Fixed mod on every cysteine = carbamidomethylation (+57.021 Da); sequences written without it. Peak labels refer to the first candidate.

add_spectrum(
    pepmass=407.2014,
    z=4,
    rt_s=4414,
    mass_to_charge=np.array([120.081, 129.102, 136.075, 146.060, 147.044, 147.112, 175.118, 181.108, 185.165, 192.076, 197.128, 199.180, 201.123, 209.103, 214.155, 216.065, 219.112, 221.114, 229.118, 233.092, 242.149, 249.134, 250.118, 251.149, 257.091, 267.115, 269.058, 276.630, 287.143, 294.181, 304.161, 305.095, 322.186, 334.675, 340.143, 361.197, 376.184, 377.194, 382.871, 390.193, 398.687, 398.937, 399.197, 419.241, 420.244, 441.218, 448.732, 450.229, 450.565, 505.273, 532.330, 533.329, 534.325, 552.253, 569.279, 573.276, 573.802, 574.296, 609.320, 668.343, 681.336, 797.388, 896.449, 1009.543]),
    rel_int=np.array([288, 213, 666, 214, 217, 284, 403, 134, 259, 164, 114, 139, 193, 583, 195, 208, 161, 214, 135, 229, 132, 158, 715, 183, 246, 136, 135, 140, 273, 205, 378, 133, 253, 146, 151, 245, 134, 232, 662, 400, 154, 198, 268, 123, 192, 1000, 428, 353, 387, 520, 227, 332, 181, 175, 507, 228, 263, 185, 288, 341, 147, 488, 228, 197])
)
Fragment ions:
175.118	y1 +R
304.161	y2 +E
441.218	y3 +H
221.114	y3^2
569.279	y4 +Q
668.343	y5 +V
334.675	y5^2
797.388	y6 +E
399.197	y6^2
896.449	y7 +V
448.732	y7^2
1009.543	y8 +L
505.273	y8^2
573.802	y9^2 +H
382.871	y9^3
609.320	y10^2 +A
450.229	y11^3 +M
552.253	y4-NH3
276.630	y4-NH3^2
390.193	y6-H2O^2
250.118	a2
181.108	internal-AH-CO
201.123	internal-VE-CO
209.103	internal-AH
229.118	internal-VE
251.149	internal-HL
322.186	internal-AHL
340.143	internal-MAH
136.075	immonium Y
450.565	y11^3+i
Ranked matches:
#1 NYMAHLVEVQHER | 99%
Modifications: none; Calculated mass: 1624.7780 Da; Explained intensity: 62%; Protein match: Integrator complex subunit 1 (INTS1, Q8N201); Location: 1284-1296; Protein's organism: Homo sapiens; Precursor neutral mass: 1624.776 Da; Order not shown by the fragments: N1-Y2

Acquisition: In terms of species, the sample is from Homo sapiens. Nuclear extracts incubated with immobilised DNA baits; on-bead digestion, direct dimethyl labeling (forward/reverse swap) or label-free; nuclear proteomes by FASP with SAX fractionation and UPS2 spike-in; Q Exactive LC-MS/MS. Sample conditions: strain: K562; treatment: none (nuclear proteome); extract: nuclear extract, FASP digest; method: label-free, SAX fractionation; fraction: SAX pH 8. The digesting enzyme was trypsin. These are HCD spectra.